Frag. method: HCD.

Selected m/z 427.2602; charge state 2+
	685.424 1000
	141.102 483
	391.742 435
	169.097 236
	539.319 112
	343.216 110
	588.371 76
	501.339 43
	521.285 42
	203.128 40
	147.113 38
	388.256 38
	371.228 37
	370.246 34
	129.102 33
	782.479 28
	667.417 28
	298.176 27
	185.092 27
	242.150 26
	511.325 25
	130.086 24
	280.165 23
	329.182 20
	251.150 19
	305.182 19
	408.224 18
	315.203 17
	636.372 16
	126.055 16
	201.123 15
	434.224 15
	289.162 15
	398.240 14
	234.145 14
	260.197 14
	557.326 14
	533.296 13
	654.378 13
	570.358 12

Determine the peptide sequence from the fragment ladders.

The precursor at m/z 427.2602 with charge 2+ has a neutral mass of 852.506 Da.

y ladder from the C-terminus, baseline water + proton = 19.018:
y1 147.113: +128.095 = K
y2 260.197: +113.084 = L/I
y3 388.256: +128.059 = Q
y4 501.339: +113.083 = L/I
y5 588.371: +87.032 = S
y6 685.424: +97.053 = P
y7 782.479: +97.055 = P
Subtract the last y ion from the whole peptide (MH+): 71.03 = A

APPSIQIK, calculated mass 852.507 Da, is the peptide that was matched. The ladders do not distinguish L from I.

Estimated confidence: 99%
Ion assignments: {"y6+": 685.424, "a2+": 141.102, "y7++": 391.742, "b2+": 169.097, "int(PSIQI)": 539.319, "y6++": 343.216, "y5+": 588.371, "y4+": 501.339, "y1+": 147.113, "y3+": 388.256, "y3-NH3+": 371.228, "y3-H2O+": 370.246, "y1-H2O+": 129.102, "y7+": 782.479, "y6-H2O+": 667.417, "int(PSI)": 298.176, "int(PS)": 185.092, "int(IQ)": 242.150, "y1-NH3+": 130.086, "int(PSI-H2O)": 280.165, "int(SIQ)": 329.182, "int(PPSIQI)": 636.372, "int(SI)": 201.123, "y2+": 260.197, "y5-H2O+": 570.358}